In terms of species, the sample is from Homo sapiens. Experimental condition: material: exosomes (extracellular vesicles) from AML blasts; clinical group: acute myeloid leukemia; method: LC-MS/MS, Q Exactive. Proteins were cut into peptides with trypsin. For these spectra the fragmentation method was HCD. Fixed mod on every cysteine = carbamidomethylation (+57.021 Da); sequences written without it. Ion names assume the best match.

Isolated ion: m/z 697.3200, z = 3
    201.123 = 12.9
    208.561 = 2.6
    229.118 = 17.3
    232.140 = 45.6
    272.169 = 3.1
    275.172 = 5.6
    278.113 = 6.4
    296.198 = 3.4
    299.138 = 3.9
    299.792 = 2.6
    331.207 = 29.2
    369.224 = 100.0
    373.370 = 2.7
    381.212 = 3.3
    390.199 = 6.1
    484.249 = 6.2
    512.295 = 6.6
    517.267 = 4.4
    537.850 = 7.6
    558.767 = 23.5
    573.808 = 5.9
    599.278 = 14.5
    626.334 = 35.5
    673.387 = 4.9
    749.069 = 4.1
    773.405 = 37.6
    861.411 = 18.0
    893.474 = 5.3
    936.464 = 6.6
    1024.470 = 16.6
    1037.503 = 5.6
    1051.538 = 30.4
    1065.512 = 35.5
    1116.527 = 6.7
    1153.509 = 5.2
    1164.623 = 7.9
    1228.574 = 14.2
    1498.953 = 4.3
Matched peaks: 272.169: y2 +PR, 369.224: y3 +P, 484.249: y4 +D, 599.278: y5 +D, 861.411: y7 +YV, 1024.470: y8 +Y, 1153.509: y9 +E, 512.295: b5, 626.334: b6 +N, 773.405: b7 +F, 936.464: b8 +Y, 1065.512: b9 +E, 1228.574: b10 +Y
Putative IDs:
* RALGNNFYEYYVDDPPR as its M+1 isotope, 90%
Elemental formula: C95H133N25O29; Monoisotopic mass: 2087.9701 Da; Share of listed intensity explained: 54%; Measured neutral mass: 2088.938 Da (M+1 peak); Order not shown by the fragments: R1-N5, Y11-V12, P16-R17